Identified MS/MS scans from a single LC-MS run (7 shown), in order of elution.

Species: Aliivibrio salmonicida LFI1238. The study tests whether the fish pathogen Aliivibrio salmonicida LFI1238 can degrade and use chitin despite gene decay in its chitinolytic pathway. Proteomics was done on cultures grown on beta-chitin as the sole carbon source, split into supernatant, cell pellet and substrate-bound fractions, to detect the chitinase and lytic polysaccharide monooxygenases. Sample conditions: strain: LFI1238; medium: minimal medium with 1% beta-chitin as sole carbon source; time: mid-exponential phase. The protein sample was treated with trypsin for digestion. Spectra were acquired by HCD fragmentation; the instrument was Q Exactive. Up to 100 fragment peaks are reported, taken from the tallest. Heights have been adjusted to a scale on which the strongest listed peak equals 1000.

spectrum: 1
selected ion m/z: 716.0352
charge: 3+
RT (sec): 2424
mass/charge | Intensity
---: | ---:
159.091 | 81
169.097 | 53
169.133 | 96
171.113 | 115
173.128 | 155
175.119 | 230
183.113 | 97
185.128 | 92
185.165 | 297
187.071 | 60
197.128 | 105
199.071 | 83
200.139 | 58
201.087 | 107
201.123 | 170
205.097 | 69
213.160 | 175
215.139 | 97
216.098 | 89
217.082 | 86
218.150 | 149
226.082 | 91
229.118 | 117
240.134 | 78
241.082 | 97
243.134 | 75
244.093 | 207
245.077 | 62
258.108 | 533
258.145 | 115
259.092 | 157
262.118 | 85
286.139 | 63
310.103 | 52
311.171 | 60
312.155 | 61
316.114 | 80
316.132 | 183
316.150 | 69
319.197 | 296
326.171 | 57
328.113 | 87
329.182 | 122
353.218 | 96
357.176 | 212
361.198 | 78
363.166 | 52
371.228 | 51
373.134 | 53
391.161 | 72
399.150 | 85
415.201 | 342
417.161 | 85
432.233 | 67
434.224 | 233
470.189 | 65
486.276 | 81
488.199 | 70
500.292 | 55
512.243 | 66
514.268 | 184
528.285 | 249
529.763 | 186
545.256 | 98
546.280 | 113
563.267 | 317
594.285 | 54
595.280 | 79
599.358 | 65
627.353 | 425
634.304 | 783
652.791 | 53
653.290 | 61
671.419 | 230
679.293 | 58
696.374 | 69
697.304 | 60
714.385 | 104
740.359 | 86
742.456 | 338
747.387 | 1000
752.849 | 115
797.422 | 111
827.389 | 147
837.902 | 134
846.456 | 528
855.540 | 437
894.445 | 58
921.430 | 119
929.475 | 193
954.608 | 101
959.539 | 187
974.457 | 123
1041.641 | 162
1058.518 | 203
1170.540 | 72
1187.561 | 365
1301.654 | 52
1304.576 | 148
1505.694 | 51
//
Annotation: 218.150 is y(2) +AK, 319.197 is y(3) +T, 434.224 is y(4) +D, 563.267 is y(5) +E, 634.304 is y(6) +A, 747.387 is y(7) +I, 846.456 is y(8) +V, 959.539 is y(9) +L, 197.128 is b(2) +VP, 415.201 is b(4) +AM[+15.9949], 514.268 is b(5) +V, 627.353 is b(6) +I, 714.385 is b(7) +S, 929.475 is b(9) +TN, 1058.518 is b(10) +E, 1187.561 is b(11) +E, 200.139 is y(2)-H2O, 201.123 is y(2)-NH3, 545.256 is y(5)-H2O, 696.374 is b(7)-H2O, 797.422 is b(8)-H2O, 1170.540 is b(11)-NH3, 169.133 is a(2), 486.276 is a(5), 599.358 is a(6), 169.097 is int. PA, 185.128 is int. IA, 185.165 is int. VI-CO, 199.071 is int. DT-H2O, 201.087 is int. AE, 213.160 is int. VI, 215.139 is int. EL-CO, 216.098 is int. TN, 217.082 is int. DT, 226.082 is int. NE-H2O, 241.082 is int. EE-H2O, 243.134 is int. EL, 244.093 is int. NE, 245.077 is int. ED, 259.092 is int. EE, 316.114 is int. AED, 316.132 is int. PAM[+15.9949], 373.134 is int. NEE, 417.161 is int. AEDT, 528.285 is int. PAM[+15.9949]VI
Proposed peptide: VPAM[+15.9949]VISTNEELVIAEDTAK
Match confidence: 98%
Also possible: none in contention
Calculated monoisotopic mass: 2145.0875 Da; Precursor neutral mass: 2145.084 Da
Likely co-fragmented peptide: FGGESVLAGNIIVR (2+, m/z 716.40): 175.119 is y(1), 205.097 is b(2), 262.118 is b(3), 391.161 is b(4), 671.419 is y(6), 742.456 is y(7), 855.540 is y(8), 954.608 is y(9), 1041.641 is y(10)

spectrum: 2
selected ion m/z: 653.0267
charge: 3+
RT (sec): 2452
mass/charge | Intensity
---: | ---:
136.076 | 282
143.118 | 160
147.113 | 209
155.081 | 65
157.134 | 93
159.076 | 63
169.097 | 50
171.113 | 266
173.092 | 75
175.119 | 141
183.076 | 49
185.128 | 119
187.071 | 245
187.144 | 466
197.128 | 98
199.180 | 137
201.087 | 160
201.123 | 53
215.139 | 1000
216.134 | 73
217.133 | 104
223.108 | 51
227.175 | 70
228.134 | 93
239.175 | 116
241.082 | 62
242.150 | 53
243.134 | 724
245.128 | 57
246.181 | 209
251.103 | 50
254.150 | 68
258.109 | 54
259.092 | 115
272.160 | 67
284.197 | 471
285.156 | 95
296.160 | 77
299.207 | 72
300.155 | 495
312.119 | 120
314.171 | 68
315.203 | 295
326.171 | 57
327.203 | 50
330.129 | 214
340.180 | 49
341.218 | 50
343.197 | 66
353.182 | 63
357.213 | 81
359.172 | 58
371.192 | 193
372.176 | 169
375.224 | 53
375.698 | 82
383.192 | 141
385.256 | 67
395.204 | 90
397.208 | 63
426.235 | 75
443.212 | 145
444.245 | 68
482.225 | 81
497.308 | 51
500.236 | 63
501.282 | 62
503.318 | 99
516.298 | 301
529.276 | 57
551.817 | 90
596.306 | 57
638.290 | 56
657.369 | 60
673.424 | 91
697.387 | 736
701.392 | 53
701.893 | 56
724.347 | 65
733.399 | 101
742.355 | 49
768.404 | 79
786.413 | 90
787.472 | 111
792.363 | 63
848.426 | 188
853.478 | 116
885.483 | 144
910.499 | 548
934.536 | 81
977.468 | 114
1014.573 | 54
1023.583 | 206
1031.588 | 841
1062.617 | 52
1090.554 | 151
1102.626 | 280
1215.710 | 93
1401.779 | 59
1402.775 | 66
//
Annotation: 147.113 is y(1) +K, 246.181 is y(2) +V, 375.224 is y(3) +E, 503.318 is y(4) +K, 673.424 is y(6) +GL, 787.472 is y(7) +N, 934.536 is y(8) +F, 1031.588 is y(9) +P, 516.298 is y(9)++, 1102.626 is y(10) +A, 551.817 is y(10)++, 1215.710 is y(11) +L, 1401.779 is y(13) +GE, 701.392 is y(13)++, 243.134 is b(2) +IE, 372.176 is b(3) +E, 443.212 is b(4) +A, 742.355 is b(7) +LGE, 357.213 is y(3)-H2O, 724.347 is b(7)-H2O, 215.139 is a(2), 242.150 is int. ALG, 285.156 is int. NGL, 296.160 is int. EAL-H2O, 299.207 is int. GLK, 300.155 is int. LGE, 312.119 is int. EEA-H2O, 314.171 is int. EAL, 330.129 is int. EEA, 359.172 is int. PFN, 371.192 is int. EALG, 529.276 is int. PFNGL, 657.369 is int. PFNGLK, 701.893 is y(13)++ isotope, 1402.775 is y(13) isotope
Proposed peptide: IEEALGELAPFNGLKEVK
Match confidence: 99%
Also possible: none in contention
Calculated monoisotopic mass: 1956.0568 Da; Precursor neutral mass: 1956.058 Da
Likely co-fragmented peptide: GLLLGGVPGVEPAK (2+, m/z 653.89): 171.113 is b(2), 284.197 is b(3), 315.203 is y(3), 444.245 is y(4), 697.387 is y(7), 853.478 is y(9), 910.499 is y(10), 1023.583 is y(11)

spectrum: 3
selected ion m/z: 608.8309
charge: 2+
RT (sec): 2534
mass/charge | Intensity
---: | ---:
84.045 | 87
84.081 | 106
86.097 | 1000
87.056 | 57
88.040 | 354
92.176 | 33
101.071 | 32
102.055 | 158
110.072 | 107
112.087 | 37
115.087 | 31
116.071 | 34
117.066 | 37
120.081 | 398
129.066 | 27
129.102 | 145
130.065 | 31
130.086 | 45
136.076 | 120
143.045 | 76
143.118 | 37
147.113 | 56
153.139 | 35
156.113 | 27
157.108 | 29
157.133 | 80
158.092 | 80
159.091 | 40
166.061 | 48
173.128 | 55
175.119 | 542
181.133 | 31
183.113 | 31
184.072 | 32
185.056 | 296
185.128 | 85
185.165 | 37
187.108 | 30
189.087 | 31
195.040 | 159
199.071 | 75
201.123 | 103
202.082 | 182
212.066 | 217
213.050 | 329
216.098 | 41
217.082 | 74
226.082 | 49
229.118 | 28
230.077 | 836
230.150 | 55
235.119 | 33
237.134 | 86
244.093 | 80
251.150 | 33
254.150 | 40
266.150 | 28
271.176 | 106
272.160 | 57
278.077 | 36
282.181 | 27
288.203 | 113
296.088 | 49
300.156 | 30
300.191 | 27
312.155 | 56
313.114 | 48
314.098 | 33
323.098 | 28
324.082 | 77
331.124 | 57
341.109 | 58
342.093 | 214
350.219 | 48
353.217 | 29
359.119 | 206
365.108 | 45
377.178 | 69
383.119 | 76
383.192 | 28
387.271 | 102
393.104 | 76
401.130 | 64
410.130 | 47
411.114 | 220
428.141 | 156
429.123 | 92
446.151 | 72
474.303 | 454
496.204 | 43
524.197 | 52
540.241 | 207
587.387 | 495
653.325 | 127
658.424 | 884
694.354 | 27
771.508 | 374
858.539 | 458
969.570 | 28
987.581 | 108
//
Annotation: 175.119 is y(1) +R, 288.203 is y(2) +L, 387.271 is y(3) +V, 474.303 is y(4) +S, 587.387 is y(5) +L, 658.424 is y(6) +A, 771.508 is y(7) +L, 858.539 is y(8) +S, 987.581 is y(9) +E, 230.077 is b(2) +DN, 359.119 is b(3) +E, 446.151 is b(4) +S, 157.108 is y(1)-H2O, 158.092 is y(1)-NH3, 271.176 is y(2)-NH3, 969.570 is y(9)-H2O, 212.066 is b(2)-H2O, 213.050 is b(2)-NH3, 341.109 is b(3)-H2O, 342.093 is b(3)-NH3, 428.141 is b(4)-H2O, 429.123 is b(4)-NH3, 88.040 is a(1), 202.082 is a(2), 331.124 is a(3), 157.133 is int. LA-CO, 173.128 is int. SL-CO, 183.113 is int. SL-H2O, 185.128 is int. LA, 187.108 is int. SV, 189.087 is int. ES-CO, 199.071 is int. ES-H2O, 201.123 is int. SL, 216.098 is int. NE-CO, 217.082 is int. ES, 226.082 is int. NE-H2O, 244.093 is int. NE, 254.150 is int. SLA-H2O, 272.160 is int. SLA, 282.181 is int. LSV-H2O, 300.191 is int. LSV, 84.045 is immonium E-H2O, 86.097 is immonium L/I, 87.056 is immonium N, 102.055 is immonium E, 112.087 is immonium R-NH3
Proposed peptide: DNESLALSVLR
Match confidence: 99%
Also possible: none in contention
Calculated monoisotopic mass: 1215.6459 Da; Precursor neutral mass: 1215.647 Da
Likely co-fragmented peptide: VHLQDTFTDILYSDR (3+, m/z 608.30): 237.134 is b(2), 350.219 is b(3), 377.178 is y(3), 540.241 is y(4), 653.325 is y(5), 694.354 is b(6)

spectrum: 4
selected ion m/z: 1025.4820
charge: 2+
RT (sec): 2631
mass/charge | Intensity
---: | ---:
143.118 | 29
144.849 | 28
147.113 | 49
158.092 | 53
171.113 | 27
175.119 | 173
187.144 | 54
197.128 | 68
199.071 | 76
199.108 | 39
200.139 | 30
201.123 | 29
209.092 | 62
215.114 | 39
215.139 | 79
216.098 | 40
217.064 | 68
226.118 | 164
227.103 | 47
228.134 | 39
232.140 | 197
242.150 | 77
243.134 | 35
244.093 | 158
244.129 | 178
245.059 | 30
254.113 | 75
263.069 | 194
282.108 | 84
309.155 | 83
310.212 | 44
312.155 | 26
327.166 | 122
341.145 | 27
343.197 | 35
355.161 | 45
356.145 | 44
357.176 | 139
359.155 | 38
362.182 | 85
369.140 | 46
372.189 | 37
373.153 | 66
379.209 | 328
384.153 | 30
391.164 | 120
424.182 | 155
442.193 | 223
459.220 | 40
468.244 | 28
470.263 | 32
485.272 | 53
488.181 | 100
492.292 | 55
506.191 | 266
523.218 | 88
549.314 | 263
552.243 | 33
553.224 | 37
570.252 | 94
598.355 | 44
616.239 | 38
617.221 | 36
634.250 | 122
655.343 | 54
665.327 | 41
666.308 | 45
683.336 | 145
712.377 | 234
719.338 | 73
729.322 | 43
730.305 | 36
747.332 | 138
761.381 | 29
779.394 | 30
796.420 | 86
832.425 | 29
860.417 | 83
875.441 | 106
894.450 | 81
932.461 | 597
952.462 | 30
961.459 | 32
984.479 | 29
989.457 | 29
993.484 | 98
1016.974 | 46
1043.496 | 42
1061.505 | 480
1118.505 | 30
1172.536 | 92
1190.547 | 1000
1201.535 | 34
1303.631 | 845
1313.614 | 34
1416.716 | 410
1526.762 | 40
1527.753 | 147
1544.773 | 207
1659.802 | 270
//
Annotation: 175.119 is y(1) +R, 232.140 is y(2) +G, 379.209 is y(3) +F, 492.292 is y(4) +I, 549.314 is y(5) +G, 712.377 is y(6) +Y, 875.441 is y(7) +Y, 932.461 is y(8) +G, 1061.505 is y(9) +E, 1190.547 is y(10) +E, 1303.631 is y(11) +I, 1416.716 is y(12) +L, 1544.773 is y(13) +Q, 1659.802 is y(14) +D, 894.450 is y(15)++ +K, 263.069 is b(2) +M[+15.9949]D, 391.164 is b(3) +K, 506.191 is b(4) +D, 634.250 is b(5) +Q, 747.332 is b(6) +L, 860.417 is b(7) +I, 989.457 is b(8) +E, 1118.505 is b(9) +E, 158.092 is y(1)-NH3, 215.114 is y(2)-NH3, 362.182 is y(3)-NH3, 1043.496 is y(9)-H2O, 1172.536 is y(10)-H2O, 1526.762 is y(13)-H2O, 1527.753 is y(13)-NH3, 199.071 is b(2)-CH4SO, 245.059 is b(2)-H2O, 327.166 is b(3)-CH4SO, 373.153 is b(3)-H2O, 442.193 is b(4)-CH4SO, 488.181 is b(4)-H2O, 570.252 is b(5)-CH4SO, 616.239 is b(5)-H2O, 617.221 is b(5)-NH3, 683.336 is b(6)-CH4SO, 729.322 is b(6)-H2O, 730.305 is b(6)-NH3, 796.420 is b(7)-CH4SO, 719.338 is a(6), 832.425 is a(7), 961.459 is a(8), 993.484 is precursor-CH4SO++, 1016.974 is precursor-NH3++, 143.118 is int. GI-CO, 171.113 is int. GI, 215.139 is int. IE-CO, 216.098 is int. DQ-CO, 242.150 is int. QL, 243.134 is int. IE, 244.093 is int. DQ, 244.129 is int. DK, 357.176 is int. DQL, 359.155 is int. DKD, 372.189 is int. KDQ, 384.153 is int. GYY, 470.263 is int. DQLI, 485.272 is int. KDQL
Proposed peptide: M[+15.9949]DKDQLIEEGYYGIFGR
Match confidence: 99%
Also possible: none in contention
Calculated monoisotopic mass: 2048.9513 Da; Precursor neutral mass: 2048.949 Da

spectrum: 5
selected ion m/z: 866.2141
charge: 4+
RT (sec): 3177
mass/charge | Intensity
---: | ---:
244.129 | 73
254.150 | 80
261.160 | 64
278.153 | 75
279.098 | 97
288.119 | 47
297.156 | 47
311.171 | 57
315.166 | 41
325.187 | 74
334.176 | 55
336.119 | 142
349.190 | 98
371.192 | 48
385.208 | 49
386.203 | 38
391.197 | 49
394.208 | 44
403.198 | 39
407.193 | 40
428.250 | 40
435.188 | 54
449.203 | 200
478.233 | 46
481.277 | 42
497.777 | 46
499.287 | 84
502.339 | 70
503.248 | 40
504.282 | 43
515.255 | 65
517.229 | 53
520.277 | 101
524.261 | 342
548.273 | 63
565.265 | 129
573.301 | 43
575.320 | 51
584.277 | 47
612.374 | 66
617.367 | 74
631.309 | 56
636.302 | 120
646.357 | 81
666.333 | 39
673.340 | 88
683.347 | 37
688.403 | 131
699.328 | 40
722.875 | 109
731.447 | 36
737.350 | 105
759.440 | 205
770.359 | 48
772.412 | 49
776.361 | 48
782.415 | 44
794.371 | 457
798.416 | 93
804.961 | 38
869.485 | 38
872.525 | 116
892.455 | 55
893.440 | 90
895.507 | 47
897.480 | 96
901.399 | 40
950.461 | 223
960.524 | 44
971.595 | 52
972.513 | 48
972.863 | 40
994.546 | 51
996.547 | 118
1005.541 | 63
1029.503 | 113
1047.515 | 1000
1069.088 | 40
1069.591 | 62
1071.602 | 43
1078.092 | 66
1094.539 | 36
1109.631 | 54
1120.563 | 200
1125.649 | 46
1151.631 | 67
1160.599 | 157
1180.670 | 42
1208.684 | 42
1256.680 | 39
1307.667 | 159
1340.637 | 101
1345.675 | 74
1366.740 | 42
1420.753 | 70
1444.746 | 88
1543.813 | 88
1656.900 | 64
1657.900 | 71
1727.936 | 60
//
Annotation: 278.153 is y(2) +MK, 349.190 is y(3) +A, 478.233 is y(4) +E, 565.265 is y(5) +S, 636.302 is y(6) +A, 737.350 is y(7) +T, 794.371 is y(8) +G, 893.440 is y(9) +V, 950.461 is y(10) +G, 1047.515 is y(11) +P, 524.261 is y(11)++, 1160.599 is y(12) +L, 1307.667 is y(13) +F, 1420.753 is y(14) +L, 334.176 is b(3) +LGY, 449.203 is b(4) +D, 548.273 is b(5) +V, 1005.541 is b(9), 1120.563 is b(10) +D, 1345.675 is b(12) +PQ, 673.340 is b(12)++, 1444.746 is b(13) +V, 722.875 is b(13)++, 1543.813 is b(14) +V, 772.412 is b(14)++, 1656.900 is b(15) +L, 1727.936 is b(16) +A, 1078.092 is b(20)++, 1151.631 is b(21)++ +F, 776.361 is y(8)-H2O, 1029.503 is y(11)-H2O, 515.255 is y(11)-H2O++, 631.309 is b(6)-H2O, 1069.088 is b(20)-H2O++, 520.277 is a(5), 244.129 is int. DK, 254.150 is int. PGV, 261.160 is int. LF, 279.098 is int. YD, 288.119 is int. ASE, 311.171 is int. PGVG, 315.166 is int. ADK, 325.187 is int. PQV, 336.119 is int. GYD, 371.192 is int. LAAD, 386.203 is int. AADK, 428.250 is int. ADKL, 435.188 is int. GYDV, 502.339 is int. KLFL, 504.282 is int. DKLF, 1069.591 is b(20)-H2O++ isotope, 1657.900 is b(15) isotope
Proposed peptide: LGYDVTISRDPQVVLAADKLFLPGVGTASEAMK
Match confidence: 99%
Also possible: none in contention
Calculated monoisotopic mass: 3460.8276 Da; Precursor neutral mass: 3460.827 Da

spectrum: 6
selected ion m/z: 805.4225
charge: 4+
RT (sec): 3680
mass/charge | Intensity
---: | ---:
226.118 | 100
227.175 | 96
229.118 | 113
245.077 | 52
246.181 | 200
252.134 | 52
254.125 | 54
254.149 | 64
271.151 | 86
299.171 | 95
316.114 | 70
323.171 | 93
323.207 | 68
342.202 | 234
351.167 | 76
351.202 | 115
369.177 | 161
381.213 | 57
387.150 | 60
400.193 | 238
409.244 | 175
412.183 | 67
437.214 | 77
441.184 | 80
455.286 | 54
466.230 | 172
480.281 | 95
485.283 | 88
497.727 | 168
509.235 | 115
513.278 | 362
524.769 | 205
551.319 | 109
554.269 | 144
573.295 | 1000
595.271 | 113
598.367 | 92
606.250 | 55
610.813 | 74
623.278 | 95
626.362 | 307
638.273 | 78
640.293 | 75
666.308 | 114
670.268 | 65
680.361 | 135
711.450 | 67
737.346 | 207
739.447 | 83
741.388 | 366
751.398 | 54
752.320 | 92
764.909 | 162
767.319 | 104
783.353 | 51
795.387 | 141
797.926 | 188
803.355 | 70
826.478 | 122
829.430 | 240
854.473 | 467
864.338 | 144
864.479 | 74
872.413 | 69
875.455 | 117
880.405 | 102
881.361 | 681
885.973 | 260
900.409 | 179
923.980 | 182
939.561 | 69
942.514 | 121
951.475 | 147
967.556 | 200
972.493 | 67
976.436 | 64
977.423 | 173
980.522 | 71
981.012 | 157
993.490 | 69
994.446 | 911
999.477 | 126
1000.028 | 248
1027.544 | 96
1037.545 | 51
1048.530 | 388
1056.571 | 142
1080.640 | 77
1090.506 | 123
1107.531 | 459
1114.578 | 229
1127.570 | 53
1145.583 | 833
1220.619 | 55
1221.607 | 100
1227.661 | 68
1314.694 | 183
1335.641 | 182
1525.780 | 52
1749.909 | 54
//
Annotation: 246.181 is y(2) +VK, 409.244 is y(3) +Y, 480.281 is y(4) +A, 551.319 is y(5) +A, 680.361 is y(6) +E, 795.387 is y(7) +D, 951.475 is y(9) +GV, 1048.530 is y(10) +P, 524.769 is y(10)++, 1145.583 is y(11) +P, 573.295 is y(11)++, 764.909 is y(14)++ +NRI, 829.430 is y(15)++ +E, 885.973 is y(16)++ +L, 942.514 is y(17)++ +L, 1000.028 is y(18)++ +D, 1056.571 is y(19)++ +L, 437.214 is b(4), 623.278 is b(6) +GE, 752.320 is b(7) +E, 881.361 is b(8) +E, 994.446 is b(9) +L, 1107.531 is b(10) +L, 1220.619 is b(11) +L, 1335.641 is b(12) +D, 1037.545 is b(18)++, 1127.570 is y(11)-H2O, 606.250 is b(6)-NH3, 864.338 is b(8)-NH3, 976.436 is b(9)-H2O, 977.423 is b(9)-NH3, 1090.506 is b(10)-NH3, 972.493 is b(17)-NH3++, 226.118 is int. PQ, 227.175 is int. LL, 229.118 is int. LD, 245.077 is int. DE, 252.134 is int. PPG, 254.149 is int. PGV, 271.151 is int. NR, 316.114 is int. GEE, 323.171 is int. PPQ, 342.202 is int. LLD, 351.202 is int. PPGV, 369.177 is int. PGVD, 387.150 is int. DEAA, 400.193 is int. ENR, 412.183 is int. PQGE, 455.286 is int. LLLD, 466.230 is int. PPGVD, 509.235 is int. PPQGE, 513.278 is int. LENR, 595.271 is int. PPGVDE, 638.273 is int. PPQGEE, 670.268 is int. PQGEEE
Proposed peptide: NPPQGEEELLLDLLENRIPPGVDEAAYVK
Match confidence: 98%
Also possible: none in contention
Calculated monoisotopic mass: 3217.6507 Da; Precursor neutral mass: 3217.661 Da

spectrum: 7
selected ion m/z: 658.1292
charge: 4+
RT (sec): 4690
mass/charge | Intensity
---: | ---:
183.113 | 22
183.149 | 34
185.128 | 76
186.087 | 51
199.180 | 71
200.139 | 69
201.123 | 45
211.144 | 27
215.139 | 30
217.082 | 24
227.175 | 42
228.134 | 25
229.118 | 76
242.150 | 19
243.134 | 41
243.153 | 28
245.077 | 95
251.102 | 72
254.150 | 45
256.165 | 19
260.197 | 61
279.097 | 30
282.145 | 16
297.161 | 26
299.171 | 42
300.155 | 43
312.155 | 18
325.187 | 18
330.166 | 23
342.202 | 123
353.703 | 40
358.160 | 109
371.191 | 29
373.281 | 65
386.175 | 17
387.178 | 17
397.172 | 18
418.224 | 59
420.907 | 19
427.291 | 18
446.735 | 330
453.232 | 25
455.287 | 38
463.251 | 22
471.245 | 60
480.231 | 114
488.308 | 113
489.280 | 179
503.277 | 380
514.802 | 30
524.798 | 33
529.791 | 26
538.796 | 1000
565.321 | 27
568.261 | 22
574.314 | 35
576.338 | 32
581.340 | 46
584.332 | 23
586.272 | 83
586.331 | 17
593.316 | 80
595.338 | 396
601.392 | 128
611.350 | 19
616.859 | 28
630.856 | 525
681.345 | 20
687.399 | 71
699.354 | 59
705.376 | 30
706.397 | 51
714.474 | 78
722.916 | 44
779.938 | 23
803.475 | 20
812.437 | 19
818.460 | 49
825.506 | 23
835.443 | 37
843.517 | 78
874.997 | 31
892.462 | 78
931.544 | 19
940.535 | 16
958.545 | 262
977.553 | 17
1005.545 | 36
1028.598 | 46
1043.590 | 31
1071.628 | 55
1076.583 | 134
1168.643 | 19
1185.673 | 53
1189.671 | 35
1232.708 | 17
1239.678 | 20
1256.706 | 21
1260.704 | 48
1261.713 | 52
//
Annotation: 260.197 is y(2) +IK, 373.281 is y(3) +L, 488.308 is y(4) +D, 601.392 is y(5) +I, 714.474 is y(6) +I, 843.517 is y(7) +E, 958.545 is y(8) +D, 1071.628 is y(9) +I, 1185.673 is y(10) +N, 1256.706 is y(11) +A, 480.231 is b(4), 593.316 is b(5) +I, 297.161 is b(5)++, 706.397 is b(6) +L, 353.703 is b(6)++, 835.443 is b(7) +E, 418.224 is b(7)++, 892.462 is b(8) +G, 446.735 is b(8)++, 1005.545 is b(9) +L, 503.277 is b(9)++, 1076.583 is b(10) +A, 538.796 is b(10)++, 1189.671 is b(11) +L, 595.338 is b(11)++, 1260.704 is b(12) +A, 630.856 is b(12)++, 420.907 is b(12)+++, 687.399 is b(13)++ +L, 722.916 is b(14)++ +A, 779.938 is b(15)++ +N, 825.506 is y(7)-H2O, 940.535 is y(8)-H2O, 1168.643 is y(10)-NH3, 584.332 is y(10)-H2O++, 1239.678 is y(11)-NH3, 529.791 is b(10)-H2O++, 586.331 is b(11)-H2O++, 565.321 is a(5), 977.553 is a(9), 1232.708 is a(12), 185.128 is int. LA, 186.087 is int. AN, 199.180 is int. IL-CO, 200.139 is int. NI-CO, 201.123 is int. ID-CO, 215.139 is int. LE-CO, 217.082 is int. DE-CO, 227.175 is int. IL, 228.134 is int. NI, 229.118 is int. ID, 242.150 is int. GLA, 243.134 is int. LE, 245.077 is int. DE, 256.165 is int. ALA, 282.145 is int. LEG-H2O, 299.171 is int. LAN, 300.155 is int. LEG, 342.202 is int. IID, 358.160 is int. IDE, 371.191 is int. EGLA, 455.287 is int. IIDL, 471.245 is int. IDEI, 1261.713 is b(12) isotope
Proposed peptide: DRAHILEGLALALANIDEIIDLIK
Match confidence: 99%
Also possible: none in contention
Calculated monoisotopic mass: 2628.4851 Da; Precursor neutral mass: 2628.488 Da